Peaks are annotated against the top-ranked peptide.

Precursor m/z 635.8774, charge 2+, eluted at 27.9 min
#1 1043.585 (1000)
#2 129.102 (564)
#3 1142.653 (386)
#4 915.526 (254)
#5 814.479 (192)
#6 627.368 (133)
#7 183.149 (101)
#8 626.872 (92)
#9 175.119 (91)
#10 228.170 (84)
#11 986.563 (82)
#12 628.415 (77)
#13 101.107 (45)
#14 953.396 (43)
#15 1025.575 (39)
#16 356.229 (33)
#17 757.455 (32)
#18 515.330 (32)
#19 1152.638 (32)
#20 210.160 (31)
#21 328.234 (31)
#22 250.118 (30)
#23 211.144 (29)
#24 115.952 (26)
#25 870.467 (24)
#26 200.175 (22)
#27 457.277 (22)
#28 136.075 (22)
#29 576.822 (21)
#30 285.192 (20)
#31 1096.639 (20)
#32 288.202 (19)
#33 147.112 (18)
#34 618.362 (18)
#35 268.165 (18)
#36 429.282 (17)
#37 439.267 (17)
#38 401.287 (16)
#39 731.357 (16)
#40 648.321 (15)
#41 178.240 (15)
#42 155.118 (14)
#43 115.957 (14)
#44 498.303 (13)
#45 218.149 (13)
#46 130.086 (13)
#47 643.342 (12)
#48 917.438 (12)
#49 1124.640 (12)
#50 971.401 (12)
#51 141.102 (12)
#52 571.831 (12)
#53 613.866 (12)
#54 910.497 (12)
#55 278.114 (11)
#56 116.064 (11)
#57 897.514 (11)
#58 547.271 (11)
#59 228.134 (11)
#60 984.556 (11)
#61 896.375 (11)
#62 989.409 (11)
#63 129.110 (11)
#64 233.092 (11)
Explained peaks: 101.107 a1, 175.119 y1, 200.175 a2, 210.160 b2-H2O, 211.144 b2-NH3, 228.134 int. IN, 228.170 b2, 268.165 b3-NH3, 285.192 b3, 288.202 y2, 328.234 a4, 356.229 b4, 401.287 y3, 429.282 a5, 439.267 b5-H2O, 457.277 b5, 498.303 y4-NH3, 515.330 y4, 571.831 y11++, 626.872 precursor-H2O++, 627.368 precursor-NH3++, 628.415 y5, 643.342 b7, 757.455 y6, 814.479 y7, 870.467 b9, 897.514 y8-H2O, 915.526 y8, 986.563 y9, 1025.575 y10-H2O, 1043.585 y10, 1096.639 b11, 1124.640 y11-H2O, 1142.653 y11
Peptide call: KVGATGEINIIR
Probability: 99%
Formula: C55H99N17O17
Calculated mass: 1269.7405 Da
Mass error: -0.2 ppm
Bond coverage: 11 of 11
Order not fixed by the main ion series: none

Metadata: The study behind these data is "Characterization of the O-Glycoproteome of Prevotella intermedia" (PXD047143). The origin of the sample is Prevotella intermedia ATCC 25611 = DSM 20706. Protein digestion was performed with trypsin. The spectra come from Orbitrap Fusion Lumos, and fragmentation was by HCD.